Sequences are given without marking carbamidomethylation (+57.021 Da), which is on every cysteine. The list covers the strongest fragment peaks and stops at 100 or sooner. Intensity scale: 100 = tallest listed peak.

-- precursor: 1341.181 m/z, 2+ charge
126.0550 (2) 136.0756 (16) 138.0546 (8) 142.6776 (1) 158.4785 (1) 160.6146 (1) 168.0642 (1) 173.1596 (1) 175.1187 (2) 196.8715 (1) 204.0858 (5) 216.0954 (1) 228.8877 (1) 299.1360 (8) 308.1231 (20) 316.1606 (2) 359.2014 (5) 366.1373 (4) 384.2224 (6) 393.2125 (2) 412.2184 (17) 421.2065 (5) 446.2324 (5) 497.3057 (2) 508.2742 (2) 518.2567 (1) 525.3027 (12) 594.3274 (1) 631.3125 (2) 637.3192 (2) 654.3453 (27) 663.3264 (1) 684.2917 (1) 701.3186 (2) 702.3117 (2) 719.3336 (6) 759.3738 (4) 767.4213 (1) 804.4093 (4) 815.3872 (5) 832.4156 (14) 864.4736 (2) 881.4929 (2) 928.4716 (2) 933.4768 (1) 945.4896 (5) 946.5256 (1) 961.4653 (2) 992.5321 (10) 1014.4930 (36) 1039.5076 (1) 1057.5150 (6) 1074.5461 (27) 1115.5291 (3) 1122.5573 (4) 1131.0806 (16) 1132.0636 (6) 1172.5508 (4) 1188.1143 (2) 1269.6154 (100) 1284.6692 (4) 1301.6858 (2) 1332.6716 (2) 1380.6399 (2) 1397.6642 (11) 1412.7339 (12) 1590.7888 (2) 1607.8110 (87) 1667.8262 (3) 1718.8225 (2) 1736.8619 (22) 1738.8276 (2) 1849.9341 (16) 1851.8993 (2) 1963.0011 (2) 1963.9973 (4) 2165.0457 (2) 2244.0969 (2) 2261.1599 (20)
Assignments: 175.12 is y1+; 359.20 is y3+; 446.23 is y4+; 631.31 is y6+; 759.37 is y7+; 1014.49 is y10+; 1115.53 is y11+; 1172.55 is y12+; 1269.62 is y13+; 1397.66 is y14+; 1607.81 is y16+; 804.41 is y16++; 1736.86 is y17+; 1849.93 is y18+; 1963.00 is y19+; 2261.16 is y22+; 1131.08 is y22++; 308.12 is b3+; 421.21 is b4+; 518.26 is b5+; 719.33 is b7+; 832.42 is b8+; 945.49 is b9+; 1074.55 is b10+; 1284.67 is b12+; 1412.73 is b13+; 1380.64 is y14-NH3+; 1590.79 is y16-NH3+; 1718.82 is y17-H2O+; 2244.10 is y22-NH3+; 1122.56 is y22-NH3++; 701.32 is b7-H2O+; 702.31 is b7-NH3+; 815.39 is b8-NH3+; 928.47 is b9-NH3+; 1057.52 is b10-NH3+; 393.21 is a4+; 1332.67 is precursor-NH3++; 216.10 is int. QS; 299.14 is int. PSN; 412.22 is int. IPSN; 525.30 is int. PSNIL; 654.35 is int. PSNILE; 136.08 is Y immonium; 1964.00 is y19+ isotope
Suggested sequence: SGYIPSNILEPLQPGTPGTQGQSPSR
Confidence: very high, 99%
Formula: C116H185N33O40; Matched intensity: 87%; Protein: Epidermal growth factor receptor kinase substrate 8-like protein 3 (EPS8L3, Q8TE67); Location: 496-521; Species: Homo sapiens

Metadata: Sample organism: Homo sapiens. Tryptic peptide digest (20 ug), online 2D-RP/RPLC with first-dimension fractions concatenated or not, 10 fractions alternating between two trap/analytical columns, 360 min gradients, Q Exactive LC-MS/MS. The sample: fraction: 02. Protease: trypsin. Fragmentation type: HCD.